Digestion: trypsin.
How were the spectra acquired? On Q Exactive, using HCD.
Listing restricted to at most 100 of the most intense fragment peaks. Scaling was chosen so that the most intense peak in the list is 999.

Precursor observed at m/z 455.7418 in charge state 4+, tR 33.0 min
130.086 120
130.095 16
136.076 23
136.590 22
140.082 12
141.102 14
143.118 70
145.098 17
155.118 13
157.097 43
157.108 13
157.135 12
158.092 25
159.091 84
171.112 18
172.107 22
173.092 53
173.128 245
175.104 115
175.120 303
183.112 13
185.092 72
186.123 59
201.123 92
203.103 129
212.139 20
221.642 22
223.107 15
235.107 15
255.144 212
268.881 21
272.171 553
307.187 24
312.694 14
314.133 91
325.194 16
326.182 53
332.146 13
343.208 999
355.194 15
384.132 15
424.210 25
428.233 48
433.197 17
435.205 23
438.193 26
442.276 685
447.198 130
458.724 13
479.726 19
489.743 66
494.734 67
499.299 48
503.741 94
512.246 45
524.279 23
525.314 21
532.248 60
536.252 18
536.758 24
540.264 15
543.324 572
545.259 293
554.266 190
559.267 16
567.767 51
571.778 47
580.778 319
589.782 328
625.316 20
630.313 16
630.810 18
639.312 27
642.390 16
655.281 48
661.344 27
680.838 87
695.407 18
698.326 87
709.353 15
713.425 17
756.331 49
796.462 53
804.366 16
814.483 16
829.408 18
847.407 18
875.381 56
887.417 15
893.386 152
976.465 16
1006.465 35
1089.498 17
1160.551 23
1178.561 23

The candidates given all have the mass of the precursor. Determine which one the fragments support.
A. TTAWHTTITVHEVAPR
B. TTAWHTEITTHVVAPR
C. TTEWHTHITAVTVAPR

Candidate C, TTEWHTHITAVTVAPR. b and y ions with a match: 10 for A, 10 for B and 23 for C.

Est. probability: 0.99
Annotation:
- 136.590: y2 2+
- 143.118: int. AV-CO
- 145.098: int. TA-CO
- 157.108: y1-H2O
- 158.092: y1-NH3
- 159.091: imm W
- 171.112: int. AV
- 172.107: y3 2+
- 173.092: int. TA
- 173.128: int. VT-CO
- 175.104: a2
- 175.120: y1
- 183.112: int. VT-H2O
- 185.092: b2-H2O
- 201.123: int. VT
- 203.103: b2
- 221.642: y4 2+
- 255.144: y2-NH3
- 272.171: y2
- 312.694: y6-H2O 2+
- 314.133: b3-H2O
- 326.182: y3-NH3
- 332.146: b3
- 343.208: y3
- 438.193: b7-H2O 2+
- 442.276: y4
- 447.198: b7 2+
- 494.734: b8-H2O 2+
- 503.741: b8 2+
- 525.314: y5-H2O
- 543.324: y5
- 545.259: b9-H2O 2+
- 554.266: b9 2+
- 580.778: b10-H2O 2+
- 589.782: b10 2+
- 630.313: b11-H2O 2+
- 630.810: b11-H2O 2+ iso1
- 639.312: b11 2+
- 642.390: y6
- 655.281: b5
- 680.838: b12-H2O 2+
- 695.407: y7-H2O
- 713.425: y7
- 756.331: b6
- 796.462: y8-H2O
- 814.483: y8
- 875.381: b7-H2O
- 893.386: b7
- 1006.465: b8
- 1089.498: b9-H2O
- 1160.551: b10-H2O
- 1178.561: b10